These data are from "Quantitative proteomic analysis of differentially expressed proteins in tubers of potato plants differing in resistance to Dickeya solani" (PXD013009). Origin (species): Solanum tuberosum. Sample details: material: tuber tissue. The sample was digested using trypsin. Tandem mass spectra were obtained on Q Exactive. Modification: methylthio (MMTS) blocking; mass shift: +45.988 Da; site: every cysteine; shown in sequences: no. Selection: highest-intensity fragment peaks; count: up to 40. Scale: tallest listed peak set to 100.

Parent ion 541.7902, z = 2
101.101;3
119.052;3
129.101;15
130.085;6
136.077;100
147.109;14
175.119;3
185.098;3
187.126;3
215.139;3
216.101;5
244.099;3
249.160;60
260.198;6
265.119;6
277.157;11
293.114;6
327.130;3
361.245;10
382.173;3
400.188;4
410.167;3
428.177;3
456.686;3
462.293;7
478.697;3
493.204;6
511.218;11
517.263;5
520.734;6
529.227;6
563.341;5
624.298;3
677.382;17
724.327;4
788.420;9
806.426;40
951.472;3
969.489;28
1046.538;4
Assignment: IYENTTTIK
Conf.: firm
Competing matches: none
Precursor error: +0.3 ppm | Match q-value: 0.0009 | Observed mass: 1081.566 Da | Residues the ladder does not order: I8-K9
Peaks accounted for: [(260.198, "y2"), (361.245, "y3"), (462.293, "y4"), (563.341, "y5"), (677.382, "y6"), (806.426, "y7"), (969.489, "y8"), (277.157, "b2"), (130.085, "y1-NH3"), (788.420, "y7-H2O"), (951.472, "y8-H2O"), (249.160, "a2"), (215.139, "int(TI)"), (265.119, "int(YE-CO)"), (293.114, "int(YE)"), (136.077, "Y immonium")]